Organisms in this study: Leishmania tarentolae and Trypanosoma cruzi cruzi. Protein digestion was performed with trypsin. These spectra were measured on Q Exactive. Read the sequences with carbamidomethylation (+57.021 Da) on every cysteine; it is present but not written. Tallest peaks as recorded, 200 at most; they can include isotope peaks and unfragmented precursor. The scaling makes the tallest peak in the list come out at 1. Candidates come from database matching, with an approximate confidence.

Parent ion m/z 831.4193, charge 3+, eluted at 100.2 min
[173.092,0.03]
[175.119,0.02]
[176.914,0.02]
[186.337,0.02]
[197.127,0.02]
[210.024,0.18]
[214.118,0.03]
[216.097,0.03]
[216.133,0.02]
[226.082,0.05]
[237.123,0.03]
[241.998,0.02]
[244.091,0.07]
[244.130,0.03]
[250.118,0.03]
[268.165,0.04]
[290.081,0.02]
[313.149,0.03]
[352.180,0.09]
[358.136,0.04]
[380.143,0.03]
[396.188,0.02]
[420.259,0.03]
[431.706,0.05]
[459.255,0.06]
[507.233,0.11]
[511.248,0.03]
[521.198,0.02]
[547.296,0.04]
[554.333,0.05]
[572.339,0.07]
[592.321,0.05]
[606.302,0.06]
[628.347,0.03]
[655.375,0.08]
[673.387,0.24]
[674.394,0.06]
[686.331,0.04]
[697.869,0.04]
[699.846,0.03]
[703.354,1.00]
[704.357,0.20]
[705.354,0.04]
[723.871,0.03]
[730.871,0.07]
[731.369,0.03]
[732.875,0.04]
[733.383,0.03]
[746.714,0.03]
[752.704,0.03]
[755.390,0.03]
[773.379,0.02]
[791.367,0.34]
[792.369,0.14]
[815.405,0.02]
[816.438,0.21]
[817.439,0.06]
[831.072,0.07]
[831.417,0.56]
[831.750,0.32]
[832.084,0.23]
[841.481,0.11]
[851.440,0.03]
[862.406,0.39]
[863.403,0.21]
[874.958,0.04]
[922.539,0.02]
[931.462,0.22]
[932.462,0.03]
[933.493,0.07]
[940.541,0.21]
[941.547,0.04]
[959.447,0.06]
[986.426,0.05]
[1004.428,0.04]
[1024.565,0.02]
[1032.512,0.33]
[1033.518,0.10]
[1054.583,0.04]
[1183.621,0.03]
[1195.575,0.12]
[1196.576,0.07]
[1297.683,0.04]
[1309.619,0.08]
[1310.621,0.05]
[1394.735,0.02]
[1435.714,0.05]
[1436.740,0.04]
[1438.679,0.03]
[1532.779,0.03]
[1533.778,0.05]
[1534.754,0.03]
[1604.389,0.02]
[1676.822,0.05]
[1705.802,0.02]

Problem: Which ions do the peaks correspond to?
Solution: [(175.12, "y_1"), (507.23, "y_4"), (606.30, "y_5"), (703.35, "y_6"), (352.18, "y_6++"), (816.44, "y_7"), (931.46, "y_8"), (1032.51, "y_9"), (1195.58, "y_10"), (1309.62, "y_11"), (244.13, "b_3"), (459.26, "b_5"), (572.34, "b_6"), (673.39, "b_7"), (841.48, "b_9"), (940.54, "b_10"), (1054.58, "b_11"), (1183.62, "b_12"), (592.32, "b_12++"), (1297.68, "b_13"), (730.87, "b_14++"), (1676.82, "b_16"), (686.33, "y_6-NH3"), (313.15, "b_4-H2O"), (554.33, "b_6-H2O"), (655.38, "b_7-H2O"), (922.54, "b_10-H2O"), (216.13, "a_3"), (831.42, "prec+++"), (173.09, "internal AT"), (197.13, "internal PV"), (214.12, "internal VN"), (216.10, "internal NE-CO"), (226.08, "internal NE-H2O"), (244.09, "internal NE"), (268.17, "internal PAV"), (358.14, "internal NEN"), (380.14, "internal YTD"), (511.25, "internal PAVNE"), (521.20, "internal NENY"), (674.39, "b_7 isotope"), (704.36, "y_6 isotope"), (705.35, "y_6 2nd isotope"), (731.37, "b_14++ isotope"), (817.44, "y_7 isotope"), (831.75, "prec+++ isotope"), (832.08, "prec+++ 2nd isotope"), (932.46, "y_8 isotope"), (941.55, "b_10 isotope"), (1033.52, "y_9 isotope"), (1196.58, "y_10 isotope"), (1310.62, "y_11 isotope")]

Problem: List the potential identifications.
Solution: AATSKLTPAVNENYTDIPVSNMR
Match confidence: very high, 99%

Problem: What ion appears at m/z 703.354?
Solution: m/z: 703.354 | Ion: y_6 | Description: the last 6 residues (PVSNMR), charge 1+